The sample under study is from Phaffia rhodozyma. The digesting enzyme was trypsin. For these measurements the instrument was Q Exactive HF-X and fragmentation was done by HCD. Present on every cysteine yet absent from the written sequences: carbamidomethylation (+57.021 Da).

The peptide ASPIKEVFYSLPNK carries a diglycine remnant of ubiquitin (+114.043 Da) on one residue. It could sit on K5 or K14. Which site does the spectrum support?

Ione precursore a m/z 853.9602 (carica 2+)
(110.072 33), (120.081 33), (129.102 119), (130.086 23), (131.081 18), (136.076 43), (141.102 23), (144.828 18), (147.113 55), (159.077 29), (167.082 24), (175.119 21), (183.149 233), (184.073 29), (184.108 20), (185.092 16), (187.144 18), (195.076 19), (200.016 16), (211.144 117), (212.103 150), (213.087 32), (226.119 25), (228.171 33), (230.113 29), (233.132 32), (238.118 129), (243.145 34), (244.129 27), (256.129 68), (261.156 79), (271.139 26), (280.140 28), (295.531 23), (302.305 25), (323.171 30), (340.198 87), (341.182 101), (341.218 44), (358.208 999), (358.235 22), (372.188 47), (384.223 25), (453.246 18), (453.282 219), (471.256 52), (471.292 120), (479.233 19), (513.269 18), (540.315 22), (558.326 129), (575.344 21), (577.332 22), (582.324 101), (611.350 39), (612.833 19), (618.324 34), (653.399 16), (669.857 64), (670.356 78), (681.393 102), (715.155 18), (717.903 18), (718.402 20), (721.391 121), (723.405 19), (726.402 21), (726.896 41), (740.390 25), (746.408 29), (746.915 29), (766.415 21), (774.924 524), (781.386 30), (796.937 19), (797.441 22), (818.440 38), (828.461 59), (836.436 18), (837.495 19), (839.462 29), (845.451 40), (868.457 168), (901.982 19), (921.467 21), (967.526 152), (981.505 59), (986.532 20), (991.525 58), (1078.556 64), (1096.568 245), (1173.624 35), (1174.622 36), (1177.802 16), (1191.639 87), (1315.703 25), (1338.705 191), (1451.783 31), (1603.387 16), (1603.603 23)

The ion evidence from y3 at 358.208, y7 at 868.457 and y9 at 1096.568 matches a modified K5 and not a modification on K14. The site is K5, that is, ASPIK[+114.0429]EVFYSLPNK.

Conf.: 99%
Assigned peaks:
  147.11 y1
  261.16 y2
  358.21 y3
  471.29 y4
  558.33 y5
  721.39 y6
  868.46 y7
  967.53 y8
  1096.57 y9
  1338.71 y10
  669.86 y10^2
  1451.78 y11
  726.40 y11^2
  774.92 y12^2
  818.44 y13^2
  159.08 b2
  256.13 b3
  611.35 b5
  740.39 b6
  839.46 b7
  986.53 b8
  129.10 y1-H2O
  130.09 y1-NH3
  243.15 y2-H2O
  244.13 y2-NH3
  340.20 y3-H2O
  341.18 y3-NH3
  453.28 y4-H2O
  540.32 y5-H2O
  1078.56 y9-H2O
  766.42 y12-NH3^2
  238.12 b3-H2O
  131.08 a2
  845.45 p-NH3^2
  167.08 SP-H2O internal
  183.15 PI-CO internal
  184.11 PN-CO internal
  185.09 SP internal
  211.14 PI internal
  212.10 PN internal
  372.19 K[+114.0429]E internal
  453.25 K[+114.0429]EV-H2O internal
  471.26 K[+114.0429]EV internal
  582.32 PIK[+114.0429]E internal
  618.32 K[+114.0429]EVF internal
  681.39 PIK[+114.0429]EV internal
  828.46 PIK[+114.0429]EVF internal
  120.08 immonium F
  136.08 immonium Y
  670.36 y10^2 13C